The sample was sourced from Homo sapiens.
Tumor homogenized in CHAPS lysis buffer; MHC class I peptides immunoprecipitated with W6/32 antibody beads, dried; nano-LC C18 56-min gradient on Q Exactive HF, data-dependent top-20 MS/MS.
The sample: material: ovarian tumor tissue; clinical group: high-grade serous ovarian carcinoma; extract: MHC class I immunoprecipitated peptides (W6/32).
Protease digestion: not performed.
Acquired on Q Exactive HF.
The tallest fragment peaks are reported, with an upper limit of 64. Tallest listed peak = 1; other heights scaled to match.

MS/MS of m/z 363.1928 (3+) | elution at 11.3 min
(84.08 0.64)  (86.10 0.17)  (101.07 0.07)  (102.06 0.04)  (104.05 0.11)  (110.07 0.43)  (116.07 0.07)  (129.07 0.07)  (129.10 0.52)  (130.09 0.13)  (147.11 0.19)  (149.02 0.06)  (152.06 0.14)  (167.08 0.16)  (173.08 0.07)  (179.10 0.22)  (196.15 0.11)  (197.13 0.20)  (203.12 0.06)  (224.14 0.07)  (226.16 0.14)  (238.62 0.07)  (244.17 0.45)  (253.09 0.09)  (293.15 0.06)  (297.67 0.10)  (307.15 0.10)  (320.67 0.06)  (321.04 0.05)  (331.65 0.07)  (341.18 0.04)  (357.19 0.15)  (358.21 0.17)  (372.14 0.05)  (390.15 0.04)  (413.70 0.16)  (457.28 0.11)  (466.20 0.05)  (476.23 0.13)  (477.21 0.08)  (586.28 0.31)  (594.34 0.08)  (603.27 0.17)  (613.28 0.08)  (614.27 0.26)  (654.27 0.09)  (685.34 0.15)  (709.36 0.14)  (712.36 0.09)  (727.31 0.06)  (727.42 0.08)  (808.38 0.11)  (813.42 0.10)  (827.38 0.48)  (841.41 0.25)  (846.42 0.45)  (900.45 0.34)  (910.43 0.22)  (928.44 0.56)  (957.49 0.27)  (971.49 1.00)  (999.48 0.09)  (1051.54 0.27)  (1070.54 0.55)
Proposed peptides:
- QIHDHVNPK, 99%
Intensity explained: 46% | Taxon: Homo sapiens | Precursor neutral mass: 1086.557 Da
Marked peaks:
(84.08 0.64) [Imm-K-NH3]  (86.10 0.17) [Imm-L/I]  (101.07 0.07) [a1]  (102.06 0.04) [n/a]  (104.05 0.11) [n/a]  (110.07 0.43) [Imm-H]  (116.07 0.07) [n/a]  (129.07 0.07) [n/a]  (129.10 0.52) [y1-H2O]  (130.09 0.13) [y1-NH3]  (147.11 0.19) [y1]  (149.02 0.06) [n/a]  (152.06 0.14) [n/a]  (167.08 0.16) [n/a]  (173.08 0.07) [n/a]  (179.10 0.22) [n/a]  (196.15 0.11) [n/a]  (197.13 0.20) [n/a]  (203.12 0.06) [n/a]  (224.14 0.07) [b2-H2O]  (226.16 0.14) [y2-H2O]  (238.62 0.07) [b4-H2O^2]  (244.17 0.45) [y2]  (253.09 0.09) [n/a]  (293.15 0.06) [n/a]  (297.67 0.10) [y5^2]  (307.15 0.10) [b5-H2O^2]  (320.67 0.06) [n/a]  (321.04 0.05) [n/a]  (331.65 0.07) [n/a]  (341.18 0.04) [y3-NH3]  (357.19 0.15) [precursor-H2O^3]  (358.21 0.17) [y3]  (372.14 0.05) [n/a]  (390.15 0.04) [internal-HDH]  (413.70 0.16) [b7-H2O^2]  (457.28 0.11) [y4]  (466.20 0.05) [internal-DHVN]  (476.23 0.13) [b4-H2O]  (477.21 0.08) [b4-NH3]  (586.28 0.31) [n/a]  (594.34 0.08) [y5]  (603.27 0.17) [n/a]  (613.28 0.08) [b5-H2O]  (614.27 0.26) [b5-NH3]  (654.27 0.09) [n/a]  (685.34 0.15) [n/a]  (709.36 0.14) [y6]  (712.36 0.09) [n/a]  (727.31 0.06) [n/a]  (727.42 0.08) [n/a]  (808.38 0.11) [n/a]  (813.42 0.10) [n/a]  (827.38 0.48) [b7-NH3]  (841.41 0.25) [n/a]  (846.42 0.45) [y7]  (900.45 0.34) [n/a]  (910.43 0.22) [n/a]  (928.44 0.56) [n/a]  (957.49 0.27) [n/a]  (971.49 1.00) [n/a]  (999.48 0.09) [n/a]  (1051.54 0.27) [n/a]  (1070.54 0.55) [n/a]